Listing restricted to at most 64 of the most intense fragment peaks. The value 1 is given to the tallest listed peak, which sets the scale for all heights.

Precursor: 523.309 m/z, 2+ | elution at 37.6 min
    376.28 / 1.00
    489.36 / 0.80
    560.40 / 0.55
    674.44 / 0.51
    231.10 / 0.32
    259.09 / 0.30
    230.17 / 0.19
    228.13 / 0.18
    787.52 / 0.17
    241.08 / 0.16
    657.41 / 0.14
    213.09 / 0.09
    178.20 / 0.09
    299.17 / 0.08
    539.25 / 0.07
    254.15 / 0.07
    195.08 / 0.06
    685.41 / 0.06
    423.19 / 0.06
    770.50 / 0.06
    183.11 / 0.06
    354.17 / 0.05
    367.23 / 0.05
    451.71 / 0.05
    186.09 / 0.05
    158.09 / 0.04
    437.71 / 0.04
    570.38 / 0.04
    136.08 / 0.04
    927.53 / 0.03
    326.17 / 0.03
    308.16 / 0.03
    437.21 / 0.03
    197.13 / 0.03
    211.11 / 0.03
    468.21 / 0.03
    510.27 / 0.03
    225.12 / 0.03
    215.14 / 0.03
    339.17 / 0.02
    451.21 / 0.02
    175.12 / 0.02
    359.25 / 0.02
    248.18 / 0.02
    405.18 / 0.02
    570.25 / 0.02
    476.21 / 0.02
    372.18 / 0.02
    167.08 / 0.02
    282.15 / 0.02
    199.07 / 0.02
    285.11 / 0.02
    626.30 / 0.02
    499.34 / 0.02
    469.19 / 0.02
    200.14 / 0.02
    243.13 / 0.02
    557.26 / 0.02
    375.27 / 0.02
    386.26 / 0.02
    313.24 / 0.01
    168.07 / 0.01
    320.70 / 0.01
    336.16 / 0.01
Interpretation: EELNALK(+229.16) [0.98]
Formula: C43[13C]4H81N10[15N]O15
Calculated monoisotopic mass: 1044.6018 Da
Share of listed intensity explained: 79%
Bond coverage: 5 of 6
Protein: Leucine-rich repeat flightless-interacting protein 1 (Lrrfip1, Q3UZ39)
Residues: 227-233
Observed mass: 1044.603 Da
Fragment matches: 158.09 is internal-NA-CO, 186.09 is internal-NA, 200.14 is internal-LN-CO, 215.14 is internal-EL-CO, 225.12 is internal-EL-H2O, 228.13 is internal-LN, 230.17 is tag ion, 231.10 is a2+, 241.08 is b2-H2O+, 243.13 is internal-EL, 259.09 is b2+, 299.17 is internal-LNA, 354.17 is b3-H2O+, 359.25 is y1-NH3+, 372.18 is b3+, 376.28 is y1+, 468.21 is b4-H2O+, 469.19 is b4-NH3+, 489.36 is y2+, 539.25 is b5-H2O+, 557.26 is b5+, 560.40 is y3+, 657.41 is y4-NH3+, 674.44 is y4+, 770.50 is y5-NH3+, 787.52 is y5+

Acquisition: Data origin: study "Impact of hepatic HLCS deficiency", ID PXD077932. Taxonomy: Mus musculus. Recorded for this sample: run type: fraction series; material: liver; genotype: Hlcs floxed; time: 24 h fasted; tmt mix: eGFP-injected control and iCre-injected Hlcs liver knockout; fraction: 8. Enzyme used for proteolysis: trypsin. Measured on Orbitrap Fusion Lumos (HCD).